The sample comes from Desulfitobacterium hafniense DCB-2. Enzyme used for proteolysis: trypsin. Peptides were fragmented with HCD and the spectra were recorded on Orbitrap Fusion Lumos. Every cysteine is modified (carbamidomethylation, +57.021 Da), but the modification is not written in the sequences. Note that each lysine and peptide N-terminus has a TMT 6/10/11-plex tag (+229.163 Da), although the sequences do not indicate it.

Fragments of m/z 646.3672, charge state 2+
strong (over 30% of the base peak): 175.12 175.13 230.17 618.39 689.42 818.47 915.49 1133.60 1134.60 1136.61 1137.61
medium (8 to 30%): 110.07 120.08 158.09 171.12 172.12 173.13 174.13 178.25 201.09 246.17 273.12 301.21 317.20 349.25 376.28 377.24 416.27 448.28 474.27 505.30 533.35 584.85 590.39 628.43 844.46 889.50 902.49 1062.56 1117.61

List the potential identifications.
1) FAGIAEAIDR	0.99

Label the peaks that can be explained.
175.12 (y1); 474.27 (y4); 844.46 (y8); 915.49 (y9); 377.24 (b1); 448.28 (b2); 505.30 (b3); 618.39 (b4); 689.42 (b5); 818.47 (b6); 889.50 (b7); 1117.61 (b9); 158.09 (y1-NH3); 273.12 (y2-NH3); 349.25 (a1); 590.39 (a4); 201.09 (int(AE)); 120.08 (Imm-F); 230.17 (whole tag)

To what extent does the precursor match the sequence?
Calc. m/z 646.3640, error +4.9 ppm.

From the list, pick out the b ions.
b1, b2, b3, b4, b5, b6, b7 and b9.

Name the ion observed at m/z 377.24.
m/z: 377.24 | Ion: b1 | Description: the first residue (F), charge 1+

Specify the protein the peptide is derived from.
Methyl-accepting chemotaxis sensory transducer (Dhaf_0283, B8G0T2), residues 451 to 460.